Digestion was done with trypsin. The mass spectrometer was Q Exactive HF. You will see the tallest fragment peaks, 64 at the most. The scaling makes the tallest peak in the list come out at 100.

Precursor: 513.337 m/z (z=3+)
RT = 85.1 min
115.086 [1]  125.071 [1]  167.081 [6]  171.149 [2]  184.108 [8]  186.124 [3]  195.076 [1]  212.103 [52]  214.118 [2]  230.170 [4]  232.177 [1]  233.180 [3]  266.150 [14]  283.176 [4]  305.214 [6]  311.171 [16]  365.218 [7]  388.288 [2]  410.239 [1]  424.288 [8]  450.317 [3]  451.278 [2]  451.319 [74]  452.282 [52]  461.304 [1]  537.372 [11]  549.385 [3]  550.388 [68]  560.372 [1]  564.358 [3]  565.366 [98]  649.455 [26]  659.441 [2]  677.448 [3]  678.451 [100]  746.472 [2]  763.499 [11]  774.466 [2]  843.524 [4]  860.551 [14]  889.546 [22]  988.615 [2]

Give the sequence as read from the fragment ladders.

Precursor m/z 513.337 at 3+ works out to 1536.989 Da neutral mass.

The y ladder begins at 19.018 (water plus a proton) and is read from the C-terminus:
y1 451.319: +432.301 = K(+304.21)
y2 550.388: +99.069 = V
y3 649.455: +99.067 = V
y4 763.499: +114.044 = N
y5 860.551: +97.052 = P
From the last y ion to the whole peptide (MH+): 677.45 = a gap of unknown composition

b ions: N-terminus first, starting mass one proton (1.007):
b1 452.282: +451.275 = F with the terminal +304.21
b2 565.366: +113.084 = L/I
b3 678.451: +113.085 = L/I
b5 889.546: +211.095 = tentatively N + P, order unknown
b6 988.615: +99.069 = V
Last b ion to whole peptide (MH+, less water): 531.37 = tentatively K(+304.21) + V, order unknown

Match = (tmtpro)-FIIPNVVK(tmtpro), mass (calc.) = 1536.989 Da. The steps do not tell L from I, so the letters chosen there are not shown by the ladders.

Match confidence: 99%
Peak assignments: 184.108 int PN-CO; 186.124 int NV-CO; 212.103 int PN; 214.118 int NV; 305.214 cleaved tag; 311.171 int PNV; 410.239 int PNVV; 424.288 a1; 451.319 y1; 452.282 b1; 537.372 a2; 550.388 y2; 565.366 b2; 649.455 y3; 678.451 b3; 746.472 y4-NH3; 763.499 y4; 843.524 y5-NH3; 860.551 y5; 889.546 b5; 988.615 b6